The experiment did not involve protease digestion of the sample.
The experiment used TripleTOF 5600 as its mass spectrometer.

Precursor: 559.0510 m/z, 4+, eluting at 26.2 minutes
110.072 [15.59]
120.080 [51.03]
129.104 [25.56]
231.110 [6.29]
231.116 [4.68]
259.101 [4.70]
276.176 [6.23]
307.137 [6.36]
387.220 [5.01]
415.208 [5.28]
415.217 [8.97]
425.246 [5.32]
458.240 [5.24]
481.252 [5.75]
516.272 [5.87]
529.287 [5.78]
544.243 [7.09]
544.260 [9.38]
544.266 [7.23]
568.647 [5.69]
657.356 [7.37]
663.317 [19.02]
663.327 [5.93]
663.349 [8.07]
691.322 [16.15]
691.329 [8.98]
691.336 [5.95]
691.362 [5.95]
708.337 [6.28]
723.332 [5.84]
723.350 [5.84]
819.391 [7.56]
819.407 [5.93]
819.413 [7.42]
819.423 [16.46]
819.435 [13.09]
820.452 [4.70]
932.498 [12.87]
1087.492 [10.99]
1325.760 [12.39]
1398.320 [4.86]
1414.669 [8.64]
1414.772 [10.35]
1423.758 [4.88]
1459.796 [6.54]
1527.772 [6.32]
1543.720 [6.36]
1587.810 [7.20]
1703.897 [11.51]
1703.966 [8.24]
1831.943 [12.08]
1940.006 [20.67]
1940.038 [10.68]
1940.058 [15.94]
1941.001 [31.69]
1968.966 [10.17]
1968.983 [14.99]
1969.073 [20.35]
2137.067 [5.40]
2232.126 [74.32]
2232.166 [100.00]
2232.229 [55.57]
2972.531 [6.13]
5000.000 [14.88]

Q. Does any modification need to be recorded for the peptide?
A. Modified: yes (cyclisation to pyroglutamate on the N-terminus).

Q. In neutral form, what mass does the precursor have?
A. From (m/z − 1.00728) × 4 we get 2232.175 Da.

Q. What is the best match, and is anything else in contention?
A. [Gln->pyro-Glu]-QFREFKLSKVWRDQHFV
Certainty: 0.99
Other candidates: none

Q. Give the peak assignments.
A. 110.072 is H immonium; 120.080 is F immonium; 231.110 is a2; 259.101 is b2; 387.220 is a3; 415.208 is b3; 458.240 is b7-NH3(2+); 544.243 is b4; 568.647 is b13(3+); 663.327 is a5; 691.322 is b5; 819.413 is b6; 932.498 is b7; 1414.772 is y11; 1703.897 is b13; 1831.943 is b14; 1941.001 is a15; 1968.983 is b15

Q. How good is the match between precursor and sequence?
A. With a calculated m/z of 559.0471, the error comes to +7.0 ppm.

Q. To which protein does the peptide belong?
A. Transferrin receptor protein 1 (TFRC, P02786), residues 172 to 188.

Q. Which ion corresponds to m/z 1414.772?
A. It is y11 at m/z 1414.772: the last 11 residues (LSKVWRDQHFV), charge 1+.